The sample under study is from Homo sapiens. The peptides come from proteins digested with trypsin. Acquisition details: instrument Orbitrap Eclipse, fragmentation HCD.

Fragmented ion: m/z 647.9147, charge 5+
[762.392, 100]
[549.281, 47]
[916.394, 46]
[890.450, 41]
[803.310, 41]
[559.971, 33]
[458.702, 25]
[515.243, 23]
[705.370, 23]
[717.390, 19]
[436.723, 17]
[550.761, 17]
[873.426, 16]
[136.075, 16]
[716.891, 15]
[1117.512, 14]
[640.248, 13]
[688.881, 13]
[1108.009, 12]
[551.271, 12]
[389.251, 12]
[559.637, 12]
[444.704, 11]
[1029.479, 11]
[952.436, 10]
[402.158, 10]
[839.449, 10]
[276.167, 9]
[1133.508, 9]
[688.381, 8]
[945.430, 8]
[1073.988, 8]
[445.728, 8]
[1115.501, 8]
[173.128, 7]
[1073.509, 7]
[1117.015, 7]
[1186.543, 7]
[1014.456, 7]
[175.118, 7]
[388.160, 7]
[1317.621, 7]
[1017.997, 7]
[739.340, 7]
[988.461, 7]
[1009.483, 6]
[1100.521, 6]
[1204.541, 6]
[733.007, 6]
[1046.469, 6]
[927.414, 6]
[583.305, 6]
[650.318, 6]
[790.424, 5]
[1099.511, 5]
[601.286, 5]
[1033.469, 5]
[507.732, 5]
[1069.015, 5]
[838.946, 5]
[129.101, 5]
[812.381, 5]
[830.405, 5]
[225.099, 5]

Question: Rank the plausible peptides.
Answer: SHHDYYIIATSDGTREGLESLQGGVC(cam)LTR 99%

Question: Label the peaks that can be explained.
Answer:
y1 175.12
y2 276.17
y3 389.25
y4 549.28
y6 705.37
y7 762.39
y8 890.45
y8++ 445.73
y19++ 1018.00
b2 225.10
b5 640.25
b6 803.31
b6++ 402.16
b7 916.39
b7++ 458.70
b8 1029.48
b8++ 515.24
b9 1100.52
b9++ 550.76
b10++ 601.29
b17++ 952.44
b20++ 1117.02
y8-NH3 873.43
y8-H2O++ 436.72
y19-NH3++ 1009.48
b20-H2O++ 1108.01
immonium Y 136.08
b20++ isotope 1117.51

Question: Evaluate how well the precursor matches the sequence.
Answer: The computed m/z is 647.9146; the error is therefore +0.2 ppm.

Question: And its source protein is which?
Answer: Ephrin-B3 (EFNB3, Q15768), residues 131 to 159.